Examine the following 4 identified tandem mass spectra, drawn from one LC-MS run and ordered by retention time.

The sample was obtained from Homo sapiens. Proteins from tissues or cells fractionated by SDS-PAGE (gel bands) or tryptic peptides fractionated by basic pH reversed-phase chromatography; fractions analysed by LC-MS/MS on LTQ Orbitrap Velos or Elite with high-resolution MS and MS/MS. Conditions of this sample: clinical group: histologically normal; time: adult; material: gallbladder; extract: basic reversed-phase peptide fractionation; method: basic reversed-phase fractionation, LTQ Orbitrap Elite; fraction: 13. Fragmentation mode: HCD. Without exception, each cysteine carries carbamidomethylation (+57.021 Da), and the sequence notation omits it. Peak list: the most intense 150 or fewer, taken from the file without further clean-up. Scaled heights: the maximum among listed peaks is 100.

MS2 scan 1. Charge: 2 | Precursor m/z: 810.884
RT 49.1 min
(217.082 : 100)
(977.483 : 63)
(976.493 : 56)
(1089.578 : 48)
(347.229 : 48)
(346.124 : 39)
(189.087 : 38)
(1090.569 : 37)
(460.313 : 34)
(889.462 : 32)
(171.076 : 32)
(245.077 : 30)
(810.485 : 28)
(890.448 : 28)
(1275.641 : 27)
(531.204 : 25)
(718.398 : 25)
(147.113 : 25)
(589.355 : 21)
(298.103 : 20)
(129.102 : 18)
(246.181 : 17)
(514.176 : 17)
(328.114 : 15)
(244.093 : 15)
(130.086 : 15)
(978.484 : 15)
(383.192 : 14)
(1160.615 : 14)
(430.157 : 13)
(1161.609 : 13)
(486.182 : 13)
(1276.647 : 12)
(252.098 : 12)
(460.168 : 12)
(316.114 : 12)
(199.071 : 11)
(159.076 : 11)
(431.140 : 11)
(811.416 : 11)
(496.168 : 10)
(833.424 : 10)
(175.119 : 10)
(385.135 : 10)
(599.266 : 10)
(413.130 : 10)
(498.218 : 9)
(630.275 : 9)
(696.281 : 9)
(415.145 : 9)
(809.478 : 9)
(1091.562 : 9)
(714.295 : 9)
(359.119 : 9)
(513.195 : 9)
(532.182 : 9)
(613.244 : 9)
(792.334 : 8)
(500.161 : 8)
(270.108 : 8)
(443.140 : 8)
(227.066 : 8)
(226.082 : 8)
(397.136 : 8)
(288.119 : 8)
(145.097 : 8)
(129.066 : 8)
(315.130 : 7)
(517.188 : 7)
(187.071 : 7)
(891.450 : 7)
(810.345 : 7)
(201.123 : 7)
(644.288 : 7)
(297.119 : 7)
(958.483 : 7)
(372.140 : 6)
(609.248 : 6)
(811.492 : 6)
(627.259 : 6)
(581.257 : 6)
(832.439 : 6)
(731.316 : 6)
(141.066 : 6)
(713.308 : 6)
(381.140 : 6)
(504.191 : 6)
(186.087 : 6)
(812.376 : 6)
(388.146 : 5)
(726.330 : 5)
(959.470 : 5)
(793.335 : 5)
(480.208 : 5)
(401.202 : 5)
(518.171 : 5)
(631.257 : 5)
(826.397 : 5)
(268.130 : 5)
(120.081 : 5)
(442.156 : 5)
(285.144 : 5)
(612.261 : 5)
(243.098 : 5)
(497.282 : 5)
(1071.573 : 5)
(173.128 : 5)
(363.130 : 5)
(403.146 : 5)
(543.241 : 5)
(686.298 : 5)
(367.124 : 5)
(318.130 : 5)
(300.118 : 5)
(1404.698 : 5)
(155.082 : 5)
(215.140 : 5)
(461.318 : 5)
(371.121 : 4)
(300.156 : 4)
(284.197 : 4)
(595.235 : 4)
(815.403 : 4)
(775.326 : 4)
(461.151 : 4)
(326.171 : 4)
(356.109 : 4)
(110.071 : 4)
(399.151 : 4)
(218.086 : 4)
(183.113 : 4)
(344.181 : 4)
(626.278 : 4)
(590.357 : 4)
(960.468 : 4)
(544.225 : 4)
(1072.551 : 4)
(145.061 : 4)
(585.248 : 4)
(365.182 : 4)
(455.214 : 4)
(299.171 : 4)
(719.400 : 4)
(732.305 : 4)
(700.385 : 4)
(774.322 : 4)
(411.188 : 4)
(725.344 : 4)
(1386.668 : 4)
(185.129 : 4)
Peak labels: y1 = 147.113, y2 = 246.181, y3 = 347.229, y4 = 460.313, y5 = 589.355, y6 = 718.398, y7 = 832.439, y8 = 889.462, y9 = 976.493, y10 = 1089.578, y11 = 1160.615, b2 = 217.082, b3 = 346.124, b4 = 460.168, b5 = 531.204, b6 = 644.288, b7 = 731.316, y1-H2O = 129.102, y1-NH3 = 130.086, y6-H2O = 700.385, y9-H2O = 958.483, y9-NH3 = 959.470, y10-H2O = 1071.573, y10-NH3 = 1072.551, y13-NH3 = 1386.668, b2-H2O = 199.071, b3-H2O = 328.114, b4-H2O = 442.156, b4-NH3 = 443.140, b5-H2O = 513.195, b5-NH3 = 514.176, b6-H2O = 626.278, b6-NH3 = 627.259, b7-H2O = 713.308, b7-NH3 = 714.295, a2 = 189.087, a3 = 318.130, int. SG = 145.061, int. LS-CO = 173.128, int. LS-H2O = 183.113, int. AL = 185.129, int. NA = 186.087, int. LS = 201.123, int. LT = 215.140, int. EN-H2O = 226.082, int. DE-H2O = 227.066, int. EN = 244.093, int. DE = 245.077, int. ENA-H2O = 297.119, int. NAL = 299.171, int. ENA = 315.130, int. ELT-H2O = 326.171, int. ELT = 344.181, int. DEN = 359.119, int. SGNE = 388.146, int. DENA = 430.157, b2+i = 218.086, y4+i = 461.318, y5+i = 590.357, y6+i = 719.400, y9-NH3+i = 960.468, y11+i = 1161.609
Rank 1: TDENALSGNEELTVK with an M+1 precursor
P(correct): 0.90
Residues the ladder does not order: T1-D2

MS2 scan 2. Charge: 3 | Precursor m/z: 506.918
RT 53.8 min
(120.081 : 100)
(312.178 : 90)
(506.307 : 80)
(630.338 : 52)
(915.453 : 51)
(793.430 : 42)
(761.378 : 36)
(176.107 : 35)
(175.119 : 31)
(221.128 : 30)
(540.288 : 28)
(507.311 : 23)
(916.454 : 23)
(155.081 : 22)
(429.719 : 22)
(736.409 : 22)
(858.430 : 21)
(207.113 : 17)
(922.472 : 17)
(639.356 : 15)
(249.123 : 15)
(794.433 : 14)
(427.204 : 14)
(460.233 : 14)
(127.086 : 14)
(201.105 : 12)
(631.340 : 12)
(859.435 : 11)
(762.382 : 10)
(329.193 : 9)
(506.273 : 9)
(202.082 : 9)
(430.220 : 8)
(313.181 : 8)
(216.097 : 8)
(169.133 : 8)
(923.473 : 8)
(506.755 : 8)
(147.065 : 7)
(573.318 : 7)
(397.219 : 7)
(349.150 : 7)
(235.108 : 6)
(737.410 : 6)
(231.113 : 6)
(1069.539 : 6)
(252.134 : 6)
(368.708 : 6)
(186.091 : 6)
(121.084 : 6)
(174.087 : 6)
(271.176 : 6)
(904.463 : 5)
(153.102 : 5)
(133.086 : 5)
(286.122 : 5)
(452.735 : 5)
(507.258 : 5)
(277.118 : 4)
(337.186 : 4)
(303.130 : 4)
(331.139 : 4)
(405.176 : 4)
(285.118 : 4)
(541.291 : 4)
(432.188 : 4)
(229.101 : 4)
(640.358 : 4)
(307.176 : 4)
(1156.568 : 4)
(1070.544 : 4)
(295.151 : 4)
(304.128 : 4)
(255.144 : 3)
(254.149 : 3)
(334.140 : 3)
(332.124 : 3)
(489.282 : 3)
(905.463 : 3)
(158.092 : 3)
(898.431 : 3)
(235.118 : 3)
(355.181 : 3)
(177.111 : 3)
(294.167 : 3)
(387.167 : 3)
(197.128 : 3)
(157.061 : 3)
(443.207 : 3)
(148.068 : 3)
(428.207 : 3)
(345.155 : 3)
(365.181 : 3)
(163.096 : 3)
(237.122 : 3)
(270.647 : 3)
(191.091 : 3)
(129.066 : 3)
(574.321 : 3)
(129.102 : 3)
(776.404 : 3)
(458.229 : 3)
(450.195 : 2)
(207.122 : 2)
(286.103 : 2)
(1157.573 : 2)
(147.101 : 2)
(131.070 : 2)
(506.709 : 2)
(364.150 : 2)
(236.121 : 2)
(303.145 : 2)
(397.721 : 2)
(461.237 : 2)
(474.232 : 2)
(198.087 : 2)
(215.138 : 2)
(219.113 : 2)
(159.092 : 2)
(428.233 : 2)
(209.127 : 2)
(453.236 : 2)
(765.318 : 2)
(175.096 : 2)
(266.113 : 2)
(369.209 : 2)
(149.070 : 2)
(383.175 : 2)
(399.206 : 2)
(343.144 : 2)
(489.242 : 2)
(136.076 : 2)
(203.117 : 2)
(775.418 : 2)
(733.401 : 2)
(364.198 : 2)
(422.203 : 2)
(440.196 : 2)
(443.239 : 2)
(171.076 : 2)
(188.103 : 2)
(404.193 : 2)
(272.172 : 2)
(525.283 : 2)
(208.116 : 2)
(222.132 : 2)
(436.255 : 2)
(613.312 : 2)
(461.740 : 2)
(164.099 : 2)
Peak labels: y1 = 175.119, y2 = 312.178, y3 = 427.204, y4 = 540.288, y4²⁺ = 270.647, y5 = 639.356, y6 = 736.409, y6²⁺ = 368.708, y7 = 793.430, y7²⁺ = 397.219, y8 = 922.472, y9 = 1069.539, y10 = 1156.568, b2 = 249.123, b4 = 450.195, y1-NH3 = 158.092, y2-H2O = 294.167, y2-NH3 = 295.151, y7-H2O = 775.418, y7-NH3 = 776.404, y8-H2O = 904.463, y8-H2O²⁺ = 452.735, b2-H2O = 231.113, b3-H2O = 345.155, b4-H2O = 432.188, b7-H2O = 765.318, a2 = 221.128, a4 = 422.203, int. GP-CO = 127.086, int. GP = 155.081, int. PV-CO = 169.133, int. NS-CO = 174.087, int. TN-CO = 188.103, int. PV = 197.128, int. TN-H2O = 198.087, int. NS = 202.082, int. SF-CO = 207.113, int. TN = 216.097, int. SF = 235.108, int. GPV = 254.149, int. FE = 277.118, int. TNS-H2O = 285.118, int. TNS = 303.130, int. NSF-H2O = 331.139, int. FEG = 334.140, int. NSF = 349.150, int. SFE = 364.150, F immonium = 120.081, F immonium+i = 121.084, int. SF-CO+i = 208.116, a2+i = 222.132, y2+i = 313.181, y6²⁺+i = 369.209, y7²⁺+i = 397.721, y3+i = 428.207, y8-H2O²⁺+i = 453.236, y4+i = 541.291, y5+i = 640.358, y6+i = 737.410, y7+i = 794.433, y8-H2O+i = 905.463, y8+i = 923.473, y9+i = 1070.544, y10+i = 1157.573
Rank 1: FTNSFEGPVLDHR
P(correct): 0.99
Residues the ladder does not order: F1-T2

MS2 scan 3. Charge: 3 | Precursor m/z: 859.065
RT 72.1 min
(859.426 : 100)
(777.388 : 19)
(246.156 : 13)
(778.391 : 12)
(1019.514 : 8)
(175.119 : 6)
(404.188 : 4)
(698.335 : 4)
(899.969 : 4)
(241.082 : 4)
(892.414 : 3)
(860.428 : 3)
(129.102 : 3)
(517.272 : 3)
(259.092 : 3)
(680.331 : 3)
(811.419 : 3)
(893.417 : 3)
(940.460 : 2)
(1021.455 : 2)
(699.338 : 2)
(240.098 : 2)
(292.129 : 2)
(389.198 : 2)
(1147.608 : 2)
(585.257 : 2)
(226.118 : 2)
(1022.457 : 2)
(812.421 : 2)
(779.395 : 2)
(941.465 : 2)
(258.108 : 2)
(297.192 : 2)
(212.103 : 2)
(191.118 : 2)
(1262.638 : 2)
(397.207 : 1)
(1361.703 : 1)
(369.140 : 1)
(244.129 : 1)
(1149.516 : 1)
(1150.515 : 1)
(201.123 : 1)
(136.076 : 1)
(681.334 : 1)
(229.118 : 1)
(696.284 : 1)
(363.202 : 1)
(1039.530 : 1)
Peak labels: y1 = 175.119, y3 = 404.188, y4 = 517.272, y5 = 680.331, y6 = 777.388, y6²⁺ = 389.198, y7 = 892.414, y8 = 1021.455, y9 = 1149.516, b2 = 241.082, b6 = 698.335, b7 = 811.419, b8 = 940.460, b9 = 1039.530, b7-H2O²⁺ = 397.207, int. EV-CO = 201.123, int. EV = 229.118, int. EQ-H2O = 240.098, int. DK = 244.129, int. EQ = 258.108, int. EE = 259.092, Y immonium = 136.076, y5+i = 681.334, b6+i = 699.338, y6+i = 778.391, y6+2i = 779.395, b7+i = 812.421, y7+i = 893.417, b8+i = 941.465, y8+i = 1022.457, y9+i = 1150.515
Rank 1: [Gln->pyro-Glu]-QETDKIIEVEEEQEDPYLNDR
P(correct): 0.99
Residues the ladder does not order: Q1-E2, T3-I6, N19-D20

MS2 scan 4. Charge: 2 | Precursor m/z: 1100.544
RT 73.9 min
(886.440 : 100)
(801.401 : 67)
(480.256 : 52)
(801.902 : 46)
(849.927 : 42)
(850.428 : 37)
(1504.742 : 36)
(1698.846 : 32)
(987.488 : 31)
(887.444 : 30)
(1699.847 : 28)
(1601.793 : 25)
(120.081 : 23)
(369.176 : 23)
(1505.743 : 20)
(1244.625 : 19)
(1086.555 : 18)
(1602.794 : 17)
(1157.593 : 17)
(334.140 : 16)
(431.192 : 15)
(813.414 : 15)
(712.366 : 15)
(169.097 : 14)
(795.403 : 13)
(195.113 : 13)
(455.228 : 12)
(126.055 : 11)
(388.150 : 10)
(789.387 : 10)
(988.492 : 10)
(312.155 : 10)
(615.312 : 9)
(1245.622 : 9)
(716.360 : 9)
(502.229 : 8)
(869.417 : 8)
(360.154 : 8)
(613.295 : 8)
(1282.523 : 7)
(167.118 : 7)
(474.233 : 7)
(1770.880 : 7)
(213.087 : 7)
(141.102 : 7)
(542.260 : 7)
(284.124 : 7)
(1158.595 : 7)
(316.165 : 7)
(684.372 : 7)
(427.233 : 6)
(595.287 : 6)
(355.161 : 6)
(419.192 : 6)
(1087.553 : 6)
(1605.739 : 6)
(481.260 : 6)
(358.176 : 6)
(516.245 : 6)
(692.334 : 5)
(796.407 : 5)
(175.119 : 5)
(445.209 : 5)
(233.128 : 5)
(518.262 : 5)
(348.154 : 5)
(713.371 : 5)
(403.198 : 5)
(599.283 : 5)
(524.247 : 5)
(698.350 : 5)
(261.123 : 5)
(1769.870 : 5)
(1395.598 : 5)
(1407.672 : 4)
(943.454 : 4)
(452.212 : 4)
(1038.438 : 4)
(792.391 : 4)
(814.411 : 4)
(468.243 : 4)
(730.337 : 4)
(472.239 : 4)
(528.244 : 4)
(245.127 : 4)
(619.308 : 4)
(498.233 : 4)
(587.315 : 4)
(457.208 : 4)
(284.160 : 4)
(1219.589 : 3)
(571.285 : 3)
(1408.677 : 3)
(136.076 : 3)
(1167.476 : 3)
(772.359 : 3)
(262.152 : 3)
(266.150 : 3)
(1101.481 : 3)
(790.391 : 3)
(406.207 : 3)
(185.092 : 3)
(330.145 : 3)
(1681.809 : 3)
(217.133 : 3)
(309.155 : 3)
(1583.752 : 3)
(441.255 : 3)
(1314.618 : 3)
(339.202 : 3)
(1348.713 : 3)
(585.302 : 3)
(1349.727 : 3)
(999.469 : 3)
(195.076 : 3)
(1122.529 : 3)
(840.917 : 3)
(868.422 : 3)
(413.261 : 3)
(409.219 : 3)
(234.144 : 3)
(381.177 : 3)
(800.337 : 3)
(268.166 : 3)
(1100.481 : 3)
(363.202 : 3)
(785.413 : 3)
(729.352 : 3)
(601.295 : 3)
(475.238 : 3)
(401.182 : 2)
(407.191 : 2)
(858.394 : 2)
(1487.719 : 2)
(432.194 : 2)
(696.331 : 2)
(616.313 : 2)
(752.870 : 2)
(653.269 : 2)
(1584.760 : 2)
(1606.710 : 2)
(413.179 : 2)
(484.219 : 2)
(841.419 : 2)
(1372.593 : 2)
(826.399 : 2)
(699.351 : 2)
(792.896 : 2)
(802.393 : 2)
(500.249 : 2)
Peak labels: y1 = 175.119, y2 = 262.152, y3 = 409.219, y4 = 480.256, y5 = 595.287, y6 = 692.334, y7 = 789.387, y8 = 886.440, y9 = 987.488, y10 = 1086.555, y11 = 1157.593, y12 = 1244.625, y14 = 1504.742, y14²⁺ = 752.870, y15 = 1601.793, y15²⁺ = 801.401, y16 = 1698.846, y16²⁺ = 849.927, y17 = 1769.870, b3 = 334.140, b4 = 431.192, b5 = 502.229, b6 = 599.283, b7 = 696.331, y2-NH3 = 245.127, y7-NH3 = 772.359, y8-H2O = 868.422, y8-NH3 = 869.417, y14-NH3 = 1487.719, y15-H2O²⁺ = 792.391, y16-NH3 = 1681.809, y16-H2O²⁺ = 840.917, b4-H2O = 413.179, b5-H2O = 484.219, a4 = 403.198, a5 = 474.233, a6 = 571.285, int. PA-CO = 141.102, int. PP-CO = 167.118, int. PA = 169.097, int. PD-CO = 185.092, int. PP = 195.113, int. PD = 213.087, int. PY-CO = 233.128, int. PY = 261.123, int. PAP = 266.150, int. PDA = 284.124, int. FPA = 316.165, int. PYS-H2O = 330.145, int. PYS = 348.154, int. PPY = 358.176, int. DFP = 360.154, int. PAPP = 363.202, int. PPDA = 381.177, int. PPPD = 407.191, int. PYSA = 419.192, int. PPYS = 445.209, int. PPPY = 455.228, int. PPYSA = 516.245, int. PYSAV = 518.262, int. PPDAF = 528.244, int. PPPYS = 542.260, int. PPPYSA = 613.295, int. PPYSAV = 615.312, int. PYSAVT = 619.308, F immonium = 120.081, Y immonium = 136.076, b4+i = 432.194, a5+i = 475.238, y4+i = 481.260, int. PPYSAV+i = 616.313, y7+i = 790.391, y15-H2O²⁺+i = 792.896, y15²⁺+i = 801.902, y16-H2O²⁺+i = 841.419, y16²⁺+i = 850.428, y8+i = 887.444, y9+i = 988.492, y10+i = 1087.553, y11+i = 1158.595, y12+i = 1245.622, y14+i = 1505.743, y15+i = 1602.794, y16+i = 1699.847, y17+i = 1770.880
Rank 1: ADFPAPPPYSAVTPPPDAFSR
P(correct): 0.99
Residues the ladder does not order: A1-F3, P8-Y9